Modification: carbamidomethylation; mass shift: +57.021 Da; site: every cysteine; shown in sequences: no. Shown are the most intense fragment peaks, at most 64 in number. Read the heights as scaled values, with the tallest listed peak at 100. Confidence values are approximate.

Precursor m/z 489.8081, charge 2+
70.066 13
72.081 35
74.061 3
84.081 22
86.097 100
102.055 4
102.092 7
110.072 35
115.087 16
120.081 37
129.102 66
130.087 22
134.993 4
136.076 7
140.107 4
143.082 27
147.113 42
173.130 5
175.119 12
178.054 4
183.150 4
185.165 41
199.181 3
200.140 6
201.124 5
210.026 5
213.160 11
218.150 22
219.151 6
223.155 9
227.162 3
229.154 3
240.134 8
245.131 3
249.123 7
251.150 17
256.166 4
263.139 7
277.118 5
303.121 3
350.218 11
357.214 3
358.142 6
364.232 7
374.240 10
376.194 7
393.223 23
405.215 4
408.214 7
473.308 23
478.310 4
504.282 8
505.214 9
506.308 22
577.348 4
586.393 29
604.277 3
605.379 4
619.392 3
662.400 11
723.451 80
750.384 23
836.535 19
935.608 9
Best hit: (carb)-VLHIVGVAK, fairly high
Modifications: carbamylation on the N-terminus | Elemental formula: C45H79N13O11 | Calculated mass: 977.6022 Da | Mass error: -0.6 ppm | Cleavages seen: 8 of 8 | Observed mass: 977.602 Da | Order not shown by the fragments: none
Peaks accounted for:
72.08: Imm-V
84.08: Imm-K-NH3
86.10: Imm-L/I
110.07: Imm-H
115.09: a1
129.10: y1-H2O
130.09: y1-NH3
143.08: b1
147.11: y1
185.17: internal-IV-CO
200.14: y2-H2O
201.12: y2-NH3
213.16: internal-IV
218.15: y2
219.15: y2 13C
223.16: internal-LH-CO
251.15: internal-LH
256.17: b2
350.22: internal-HIV
357.21: y4-NH3
364.23: internal-LHI
374.24: y4
393.22: b3
473.31: y5
506.31: b4
586.39: y6
605.38: b5
662.40: b6
723.45: y7
836.54: y8

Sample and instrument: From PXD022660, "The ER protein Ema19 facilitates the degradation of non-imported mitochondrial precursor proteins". Species in the dataset: Chlamydomonas reinhardtii and Saccharomyces cerevisiae. Experimental condition: material: cell lysate; medium: full medium with 2% glucose; extract: GFP-Trap co-immunoprecipitation, on-bead tryptic digest. Protease: trypsin. MS used: Q Exactive HF. Fragment m/z values are singly charged equivalents where a charge could be assigned, and as recorded otherwise.